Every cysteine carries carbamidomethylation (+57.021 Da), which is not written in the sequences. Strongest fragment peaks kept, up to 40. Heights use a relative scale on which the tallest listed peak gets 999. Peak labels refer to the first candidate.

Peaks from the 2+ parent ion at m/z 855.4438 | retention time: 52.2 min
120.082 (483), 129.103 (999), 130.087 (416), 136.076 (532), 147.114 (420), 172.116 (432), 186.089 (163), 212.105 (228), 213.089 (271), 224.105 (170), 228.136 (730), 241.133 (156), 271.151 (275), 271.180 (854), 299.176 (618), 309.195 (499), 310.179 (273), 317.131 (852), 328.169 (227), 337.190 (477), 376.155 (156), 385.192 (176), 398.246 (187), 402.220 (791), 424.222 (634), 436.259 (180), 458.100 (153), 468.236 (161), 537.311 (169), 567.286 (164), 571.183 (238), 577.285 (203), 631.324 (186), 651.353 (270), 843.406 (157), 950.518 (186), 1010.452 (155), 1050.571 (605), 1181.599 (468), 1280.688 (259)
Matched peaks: 147.114 y1; 310.179 y2; 424.222 y3; 537.311 y4; 651.353 y5; 1050.571 y9; 1181.599 y10; 1280.688 y11; 317.131 b4; 129.103 y1-H2O; 130.087 y1-NH3; 186.089 int AGG; 228.136 int GGI; 299.176 int ANL; 136.076 imm(Y)
Peptide call: MAGGIVMTANLNINYK (99%)
Modifications: none
Chemical formula: C74H124N20O22S2
Calculated monoisotopic mass: 1708.8640 Da
Error: +5.3 ppm
Explained intensity: 51%
Protein match: Acyl-coenzyme A thioesterase THEM4 (THEM4, Q5T1C6)
Protein's organism: Homo sapiens
Stretches of unproven order: M1-G4, T8-L11

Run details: The origin of the sample is Homo sapiens. Peptides were fragmented with HCD.